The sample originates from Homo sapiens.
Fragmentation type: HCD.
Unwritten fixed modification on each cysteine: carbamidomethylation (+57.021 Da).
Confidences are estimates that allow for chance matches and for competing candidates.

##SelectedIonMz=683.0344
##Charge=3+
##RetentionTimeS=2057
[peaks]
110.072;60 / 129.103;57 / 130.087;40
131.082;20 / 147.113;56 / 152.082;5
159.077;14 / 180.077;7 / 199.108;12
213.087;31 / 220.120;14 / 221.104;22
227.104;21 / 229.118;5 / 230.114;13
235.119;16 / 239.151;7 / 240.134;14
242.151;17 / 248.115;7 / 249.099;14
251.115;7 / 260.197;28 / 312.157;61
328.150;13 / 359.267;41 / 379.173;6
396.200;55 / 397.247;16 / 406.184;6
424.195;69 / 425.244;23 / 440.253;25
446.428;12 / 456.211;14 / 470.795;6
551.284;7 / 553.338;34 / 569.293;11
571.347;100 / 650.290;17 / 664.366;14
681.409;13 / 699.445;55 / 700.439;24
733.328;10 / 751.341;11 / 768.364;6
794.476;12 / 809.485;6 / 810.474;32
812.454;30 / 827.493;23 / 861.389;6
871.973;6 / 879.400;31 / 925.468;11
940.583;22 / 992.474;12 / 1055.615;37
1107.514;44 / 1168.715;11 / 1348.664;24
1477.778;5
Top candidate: SAQHPETQLDLQKPDVIK - near certain
Mods: none; Theoretical neutral mass: 2046.0746 Da; Cleavages seen: 13 of 17; Organism: Homo sapiens; Order not fixed by the main ion series: S1-A2, Q3-H4, P5-E6, P14-D15
Labelled peaks: {"110.072": "H immonium", "129.103": "y1-H2O", "130.087": "y1-NH3", "131.082": "a2", "147.113": "y1", "159.077": "b2", "199.108": "internal PE-CO", "213.087": "internal PD", "227.104": "internal PE", "229.118": "internal LD", "230.114": "internal TQ", "235.119": "internal HP", "242.151": "internal QL", "260.197": "y2", "312.157": "internal PDV", "328.150": "internal PET", "359.267": "y3", "396.200": "a4", "406.184": "b4-H2O", "424.195": "b4", "425.244": "internal PDVI", "440.253": "internal KPDV", "456.211": "internal PETQ", "470.795": "y8++", "553.338": "y5-H2O", "569.293": "internal PETQL", "571.347": "y5", "650.290": "b6", "699.445": "y6", "733.328": "b7-H2O", "751.341": "b7", "809.485": "y7-H2O", "810.474": "y7-NH3", "812.454": "y14++", "827.493": "y7", "861.389": "b8-H2O", "871.973": "y15-H2O++", "879.400": "b8", "940.583": "y8", "992.474": "b9", "1055.615": "y9", "1107.514": "b10", "1348.664": "b12"}